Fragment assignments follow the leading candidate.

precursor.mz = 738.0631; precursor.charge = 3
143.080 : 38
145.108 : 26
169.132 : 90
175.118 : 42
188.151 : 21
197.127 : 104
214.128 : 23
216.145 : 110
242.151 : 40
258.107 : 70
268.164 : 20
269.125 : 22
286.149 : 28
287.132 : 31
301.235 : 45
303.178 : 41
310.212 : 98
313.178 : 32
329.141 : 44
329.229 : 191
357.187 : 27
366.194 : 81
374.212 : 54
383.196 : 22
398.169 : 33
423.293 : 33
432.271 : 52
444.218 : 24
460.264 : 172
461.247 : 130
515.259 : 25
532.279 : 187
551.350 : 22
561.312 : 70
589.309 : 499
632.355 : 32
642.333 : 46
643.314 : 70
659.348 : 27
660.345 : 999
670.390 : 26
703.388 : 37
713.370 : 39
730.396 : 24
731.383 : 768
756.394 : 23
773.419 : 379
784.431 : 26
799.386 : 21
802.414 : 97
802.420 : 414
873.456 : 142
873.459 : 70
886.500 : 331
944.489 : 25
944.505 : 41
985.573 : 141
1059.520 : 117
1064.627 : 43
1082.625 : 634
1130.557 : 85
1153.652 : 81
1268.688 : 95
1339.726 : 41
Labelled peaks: [(175.118, "y1+ +R"), (303.178, "y3+ +GA"), (374.212, "y4+ +A"), (461.247, "y5+ +S"), (532.279, "y6+ +A"), (773.419, "y8+ +LQ"), (886.500, "y9+ +I"), (985.573, "y10+ +V"), (1082.625, "y11+ +P"), (1153.652, "y12+ +A"), (1268.688, "y13+ +D"), (1339.726, "y14+ +A"), (216.145, "b1+ +[iTRAQ4plex]-A"), (329.229, "b2+ +I"), (460.264, "b3+ +M"), (589.309, "b4+ +E"), (660.345, "b5+ +A"), (731.383, "b6+ +A"), (802.420, "b7+ +A"), (873.459, "b8+ +A"), (944.489, "b9+ +A"), (1059.520, "b10+ +D"), (1130.557, "b11+ +A"), (286.149, "y3-NH3+"), (357.187, "y4-NH3+"), (444.218, "y5-NH3+"), (515.259, "y6-NH3+"), (643.314, "y7-NH3+"), (756.394, "y8-NH3+"), (642.333, "b5-H2O+"), (713.370, "b6-H2O+"), (188.151, "a1+"), (301.235, "a2+"), (432.271, "a3+"), (561.312, "a4+"), (632.355, "a5+"), (703.388, "a6+"), (143.080, "internal-AA"), (169.132, "internal-PV-CO"), (197.127, "internal-PV"), (242.151, "internal-LQ"), (258.107, "internal-AAD"), (268.164, "internal-APV"), (269.125, "internal-QAS-H2O"), (287.132, "internal-QAS"), (310.212, "internal-PVI"), (329.141, "internal-AAAD"), (423.293, "internal-PVIL"), (551.350, "internal-PVILQ"), (145.108, "tag ion")]
Suggested sequence: [iTRAQ4plex]-AIMEAAAAADAPVILQASAGAR (0.99)
Calculated monoisotopic mass: 2211.1803 Da
Explained intensity: 91%
Bonds covered: 19 of 21
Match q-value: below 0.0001
Measured neutral mass: 2211.167 Da
Order not shown by the fragments: L15-Q16, G20-A21

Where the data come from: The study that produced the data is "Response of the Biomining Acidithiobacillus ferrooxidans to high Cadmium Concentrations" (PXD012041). The sample was taken from Acidithiobacillus ferrooxidans ATCC 53993. Experimental condition: strain: ATCC 53993; material: cells; itraq mix: control (114), adapted to 100 mM CdSO4 (115), 60 min shock in 75 mM CdSO4 (116). The digesting enzyme was trypsin. For these measurements the instrument was TripleTOF 5600.